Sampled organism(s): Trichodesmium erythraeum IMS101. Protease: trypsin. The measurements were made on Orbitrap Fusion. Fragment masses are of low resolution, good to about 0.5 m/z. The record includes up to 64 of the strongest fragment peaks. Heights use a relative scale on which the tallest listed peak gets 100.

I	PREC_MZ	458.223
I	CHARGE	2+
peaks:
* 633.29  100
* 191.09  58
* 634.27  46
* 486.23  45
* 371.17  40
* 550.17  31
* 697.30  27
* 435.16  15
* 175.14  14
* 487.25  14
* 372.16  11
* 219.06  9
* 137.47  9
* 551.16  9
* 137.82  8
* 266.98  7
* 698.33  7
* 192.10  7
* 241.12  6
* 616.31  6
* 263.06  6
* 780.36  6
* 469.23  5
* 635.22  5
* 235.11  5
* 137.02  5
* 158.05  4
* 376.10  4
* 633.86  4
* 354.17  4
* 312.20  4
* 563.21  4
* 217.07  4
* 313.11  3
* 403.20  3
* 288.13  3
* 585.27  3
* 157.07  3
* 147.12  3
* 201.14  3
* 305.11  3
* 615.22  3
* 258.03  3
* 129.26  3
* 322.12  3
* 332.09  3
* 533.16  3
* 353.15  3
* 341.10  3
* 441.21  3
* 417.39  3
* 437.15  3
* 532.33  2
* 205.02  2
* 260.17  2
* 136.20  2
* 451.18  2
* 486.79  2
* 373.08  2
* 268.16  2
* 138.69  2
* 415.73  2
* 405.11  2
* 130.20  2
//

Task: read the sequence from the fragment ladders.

The precursor ion at m/z 458.223 carries charge 2+, so its neutral mass is 914.431 Da.

The y series is read from the C-terminus and starts from water plus a proton (19.018):
y1 175.14: +156.12 = R
y2 322.12: +146.98 = possibly F, or M(+15.99)
y3 435.16: +113.04 = L/I
y4 550.17: +115.01 = D
y5 697.30: +147.13 = F
Intact peptide (MH+) less the final y ion: 218.14 = possibly A + F, or A + M(+15.99), or M + S (order not shown)

That gives <gap 218.14>FDL<gap 146.98>R; these steps do not settle the rest. I and L are not distinguished.

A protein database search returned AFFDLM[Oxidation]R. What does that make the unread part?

Gap 218.14 -> AF (218.106)
Gap 146.98 -> M[Oxidation] (147.035)
The whole peptide comes to 914.432 Da, against 914.431 measured.

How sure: very high
Peaks accounted for: 157.07 [y_1-H2O]; 158.05 [y_1-NH3]; 175.14 [y_1]; 191.09 [a_2]; 201.14 [b_2-H2O]; 219.06 [b_2]; 305.11 [y_2-NH3]; 322.12 [y_2]; 435.16 [y_3]; 533.16 [y_4-NH3]; 550.17 [y_4]; 551.16 [y_4 iso1]; 697.30 [y_5]; 698.33 [y_5 iso1]